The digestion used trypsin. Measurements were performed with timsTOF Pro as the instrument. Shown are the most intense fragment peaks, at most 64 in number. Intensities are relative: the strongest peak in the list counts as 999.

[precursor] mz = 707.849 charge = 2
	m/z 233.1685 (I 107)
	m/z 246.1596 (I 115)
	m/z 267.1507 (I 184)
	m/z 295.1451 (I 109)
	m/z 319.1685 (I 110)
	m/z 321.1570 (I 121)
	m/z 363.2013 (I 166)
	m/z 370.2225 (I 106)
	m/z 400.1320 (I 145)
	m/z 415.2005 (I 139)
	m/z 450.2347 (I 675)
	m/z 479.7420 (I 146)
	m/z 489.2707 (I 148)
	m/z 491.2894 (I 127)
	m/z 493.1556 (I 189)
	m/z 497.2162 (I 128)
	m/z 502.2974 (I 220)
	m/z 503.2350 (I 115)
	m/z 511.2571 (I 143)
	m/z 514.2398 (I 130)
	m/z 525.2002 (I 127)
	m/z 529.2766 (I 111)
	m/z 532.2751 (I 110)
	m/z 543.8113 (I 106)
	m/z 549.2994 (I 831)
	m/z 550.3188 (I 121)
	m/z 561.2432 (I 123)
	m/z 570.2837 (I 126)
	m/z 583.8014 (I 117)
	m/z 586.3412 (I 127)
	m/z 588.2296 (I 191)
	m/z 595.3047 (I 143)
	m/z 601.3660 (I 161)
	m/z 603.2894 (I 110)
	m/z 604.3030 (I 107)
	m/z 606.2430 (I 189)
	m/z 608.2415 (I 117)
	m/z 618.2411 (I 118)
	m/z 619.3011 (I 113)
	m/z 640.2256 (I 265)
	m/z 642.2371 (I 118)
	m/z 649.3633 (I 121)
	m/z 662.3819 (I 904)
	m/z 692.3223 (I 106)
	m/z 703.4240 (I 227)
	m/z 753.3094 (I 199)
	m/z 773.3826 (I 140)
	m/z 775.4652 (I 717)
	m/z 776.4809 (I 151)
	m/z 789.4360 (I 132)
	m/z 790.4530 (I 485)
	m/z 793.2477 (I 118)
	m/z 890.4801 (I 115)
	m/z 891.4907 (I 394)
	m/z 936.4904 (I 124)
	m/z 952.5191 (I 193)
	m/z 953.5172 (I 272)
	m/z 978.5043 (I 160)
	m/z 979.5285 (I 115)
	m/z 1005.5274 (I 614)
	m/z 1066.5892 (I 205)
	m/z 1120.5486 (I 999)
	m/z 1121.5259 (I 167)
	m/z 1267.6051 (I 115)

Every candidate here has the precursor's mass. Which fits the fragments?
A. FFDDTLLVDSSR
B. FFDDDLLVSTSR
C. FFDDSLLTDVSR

The peptide is FFDDDLLVSTSR (B).

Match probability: 0.99
Ion assignments: 267.1507: a2, 295.1451: b2, 363.2013: y3, 450.2347: y4, 493.1556: internal FDDD, 525.2002: b4, 532.2751: y5-17, 549.2994: y5, 640.2256: b5, 662.3819: y6, 753.3094: b6, 775.4652: y7, 890.4801: y8, 1005.5274: y9, 1120.5486: y10, 1267.6051: y11